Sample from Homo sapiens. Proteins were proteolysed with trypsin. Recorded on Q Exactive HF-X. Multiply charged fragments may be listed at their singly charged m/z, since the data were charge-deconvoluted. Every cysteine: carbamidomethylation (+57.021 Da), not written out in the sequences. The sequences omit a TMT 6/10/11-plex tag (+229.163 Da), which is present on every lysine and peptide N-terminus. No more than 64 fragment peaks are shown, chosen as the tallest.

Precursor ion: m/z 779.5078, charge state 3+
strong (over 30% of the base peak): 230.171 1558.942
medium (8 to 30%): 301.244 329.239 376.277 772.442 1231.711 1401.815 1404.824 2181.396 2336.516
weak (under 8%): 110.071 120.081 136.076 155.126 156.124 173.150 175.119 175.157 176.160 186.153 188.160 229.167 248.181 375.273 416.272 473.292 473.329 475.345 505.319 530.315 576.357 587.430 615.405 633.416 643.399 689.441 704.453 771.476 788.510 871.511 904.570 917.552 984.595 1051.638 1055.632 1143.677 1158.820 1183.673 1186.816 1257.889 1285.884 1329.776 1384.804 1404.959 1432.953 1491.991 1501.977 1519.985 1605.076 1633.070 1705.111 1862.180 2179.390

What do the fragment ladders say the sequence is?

Precursor: m/z 779.5078; charge: 3+; neutral mass: 2335.502 Da.

The y-ion series, read from the C-terminus, with a start of 19.018 (water plus a proton):
y1 376.277: +357.259 = K(+229.16)
y2 475.345: +99.068 = V
y4 633.416: +158.071 = a gap that fits A + S, or G + T (order open)
y5 704.453: +71.037 = A
y7 904.570: +200.117 = a gap that fits L/I + S, or T + V (order open)
y8 1051.638: +147.068 = F
From the last y ion to the intact peptide (MH+): 1284.87 = residues not identified by this step

b series, reading in from the N-terminus, initial value a proton (1.007):
b1 587.430: +586.423 = K(+229.16) with the terminal +229.16
b 1186.816: +599.386 = residues not identified by this step
b 1285.884: +99.068 = V
b 1432.953: +147.069 = F
b 1519.985: +87.032 = S
b 1633.070: +113.085 = L/I
b 1862.180: +229.110 = a gap that fits Q + T (order open)
MH+ less water exceeds the last b ion by 456.32, corresponding to a gap that fits K(+229.16) + V (order open)

These singly charged ions give only part of the sequence: K<599.386>VFSLA<158.071>VK. L = Leu or Ile.

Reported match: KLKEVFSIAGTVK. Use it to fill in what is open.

599.386: LK[TMT6plex]E, 599.385 by calculation
158.071: GT, 158.069 by calculation
The peptide's calculated mass is 2335.501 Da.

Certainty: high
Ions assigned:
m/z 120.081: Imm-F
m/z 230.171: cleaved tag
m/z 376.277: y1
m/z 475.345: y2
m/z 587.430: b1
m/z 615.405: y4-H2O
m/z 633.416: y4
m/z 704.453: y5
m/z 904.570: y7
m/z 1051.638: y8
m/z 1158.820: a4
m/z 1186.816: b4
m/z 1257.889: a5
m/z 1285.884: b5
m/z 1404.959: a6
m/z 1432.953: b6
m/z 1491.991: a7
m/z 1501.977: b7-H2O
m/z 1519.985: b7
m/z 1605.076: a8
m/z 1633.070: b8
m/z 1862.180: b11
m/z 2336.516: prec